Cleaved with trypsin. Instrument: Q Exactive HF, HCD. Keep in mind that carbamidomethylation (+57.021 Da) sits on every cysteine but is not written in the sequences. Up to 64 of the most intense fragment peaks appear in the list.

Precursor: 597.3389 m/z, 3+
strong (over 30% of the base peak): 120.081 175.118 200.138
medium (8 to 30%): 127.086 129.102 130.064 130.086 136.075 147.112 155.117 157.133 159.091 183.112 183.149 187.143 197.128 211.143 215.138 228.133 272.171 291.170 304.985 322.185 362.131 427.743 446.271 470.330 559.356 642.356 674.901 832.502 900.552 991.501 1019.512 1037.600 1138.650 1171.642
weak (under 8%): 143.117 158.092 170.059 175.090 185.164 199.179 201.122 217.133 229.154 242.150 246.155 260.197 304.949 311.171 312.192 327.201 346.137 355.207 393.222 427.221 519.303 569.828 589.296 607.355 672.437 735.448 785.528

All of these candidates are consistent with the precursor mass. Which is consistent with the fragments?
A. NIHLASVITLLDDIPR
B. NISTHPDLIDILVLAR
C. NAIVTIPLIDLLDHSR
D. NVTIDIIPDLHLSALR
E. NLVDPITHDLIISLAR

The answer is E.

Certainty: 0.99
Fragment annotation:
y1-NH3	158.092
y1	175.118
a2	200.138
b2	228.133
y2	246.155
internal PIT	312.192
b3	327.201
y4	446.271
y9^2	519.303
y5	559.356
y10^2	569.828
y6	672.437
y12^2	674.901
y7	785.528
y8	900.552
y9	1037.600
y10	1138.650